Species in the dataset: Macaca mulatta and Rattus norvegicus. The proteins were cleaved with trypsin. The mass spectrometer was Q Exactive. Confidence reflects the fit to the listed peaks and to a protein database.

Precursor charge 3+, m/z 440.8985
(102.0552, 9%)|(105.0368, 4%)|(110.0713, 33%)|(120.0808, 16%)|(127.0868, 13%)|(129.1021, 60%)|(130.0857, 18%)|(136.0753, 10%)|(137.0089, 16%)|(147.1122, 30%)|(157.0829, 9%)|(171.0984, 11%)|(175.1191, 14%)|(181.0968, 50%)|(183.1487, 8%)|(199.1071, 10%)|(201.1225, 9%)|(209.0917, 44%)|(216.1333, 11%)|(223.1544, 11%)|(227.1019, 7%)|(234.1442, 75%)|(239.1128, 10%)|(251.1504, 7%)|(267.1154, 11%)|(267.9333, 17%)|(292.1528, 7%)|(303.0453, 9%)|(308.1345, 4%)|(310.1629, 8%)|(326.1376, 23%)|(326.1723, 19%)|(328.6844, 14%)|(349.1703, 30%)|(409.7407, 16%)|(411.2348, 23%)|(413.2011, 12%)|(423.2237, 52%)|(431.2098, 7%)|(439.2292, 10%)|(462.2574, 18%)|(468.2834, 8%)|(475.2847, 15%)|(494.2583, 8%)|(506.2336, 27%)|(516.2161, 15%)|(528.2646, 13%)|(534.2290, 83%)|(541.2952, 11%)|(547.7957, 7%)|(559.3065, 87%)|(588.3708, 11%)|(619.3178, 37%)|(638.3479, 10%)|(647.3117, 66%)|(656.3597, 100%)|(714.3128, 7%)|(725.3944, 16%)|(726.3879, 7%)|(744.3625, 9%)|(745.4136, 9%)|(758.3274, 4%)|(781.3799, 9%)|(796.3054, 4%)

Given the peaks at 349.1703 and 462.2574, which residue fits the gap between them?
For a gap of 113.0871, the match is leucine or isoleucine (L/I), with residue mass 113.0841.

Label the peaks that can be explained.
y1 +K (147.11), y2 +S (234.14), y3 +D (349.17), y4 +L (462.26), y5 +P (559.31), y6 +P (656.36), y6++ (328.68), y10++ (547.80), b2 +EP (227.10), y1-H2O (129.10), y1-NH3 (130.09), y2-H2O (216.13), y5-H2O (541.30), y6-H2O (638.35), b2-H2O (209.09), b5-H2O (534.23), b6-H2O (647.31), b7-H2O (744.36), a1 (102.06), a2 (199.11), internal HI-CO (223.15), internal TH (239.11), internal HI (251.15), internal PLD (326.17), internal PLDS (413.20), internal PPLD (423.22), internal STHI (439.23), imm H (110.07)

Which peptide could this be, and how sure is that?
{"EPSTHIPPLDSK": 0.99}

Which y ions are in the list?
y1, y2, y3, y4, y5, y6 and y10.

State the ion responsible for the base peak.
Peak m/z 656.3597 -> y6: the last 6 residues (PPLDSK), charge 1+.